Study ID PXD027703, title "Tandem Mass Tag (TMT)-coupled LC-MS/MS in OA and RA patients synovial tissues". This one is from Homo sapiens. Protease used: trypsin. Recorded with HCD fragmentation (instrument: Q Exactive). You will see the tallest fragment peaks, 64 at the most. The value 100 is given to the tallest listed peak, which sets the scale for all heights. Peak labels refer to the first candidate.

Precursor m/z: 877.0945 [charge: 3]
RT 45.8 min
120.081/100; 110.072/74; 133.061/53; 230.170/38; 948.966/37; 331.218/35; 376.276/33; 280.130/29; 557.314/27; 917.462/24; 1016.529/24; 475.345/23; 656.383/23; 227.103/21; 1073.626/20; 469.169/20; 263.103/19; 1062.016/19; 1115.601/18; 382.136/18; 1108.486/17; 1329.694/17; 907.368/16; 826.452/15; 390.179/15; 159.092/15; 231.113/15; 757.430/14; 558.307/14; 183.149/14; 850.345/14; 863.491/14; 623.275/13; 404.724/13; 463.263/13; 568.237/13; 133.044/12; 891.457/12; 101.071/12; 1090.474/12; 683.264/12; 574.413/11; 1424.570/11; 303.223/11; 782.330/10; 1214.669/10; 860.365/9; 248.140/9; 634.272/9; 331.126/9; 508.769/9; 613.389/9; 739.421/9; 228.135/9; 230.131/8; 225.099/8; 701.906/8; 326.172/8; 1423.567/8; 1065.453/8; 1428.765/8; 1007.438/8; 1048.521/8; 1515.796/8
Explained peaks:
101.071,imm. Q
110.072,imm. H
120.081,imm. F
133.044,imm. C(cam)
133.061,y1
225.099,internal SH
227.103,internal PE
228.135,internal VQ
230.170,cleaved tag
263.103,y2-NH3
280.130,y2
303.223,a1
326.172,internal PEV
331.218,b1
382.136,internal HED
390.179,y3-H2O
469.169,internal SHED
557.314,b3
656.383,b4
739.421,b5-H2O
757.430,b5
891.457,b14 2+
917.462,b6
948.966,b15 2+
1016.529,b7
1062.016,b17 2+
1115.601,b8
1214.669,b9
1329.694,b10
1428.765,b11
1515.796,b12
Best candidate: (+229.16)-TPEVTC(+57.02)VVVDVSHEDPEVQFN (99%)
PTMs: a TMT 6/10/11-plex tag on the N-terminus and carbamidomethylation on C6
Chemical formula: C111[13C]4H178N27[15N]O40S
Precursor error: +1.4 ppm
Matched intensity: 64%
Backbone bonds with an ion: 16 of 20
Protein: Immunoglobulin heavy constant gamma 2 (IGHG2, P01859)
Position in protein: 135-155
Species: Homo sapiens
Neutral mass: 2628.262 Da
Termini: one end was not made by the enzyme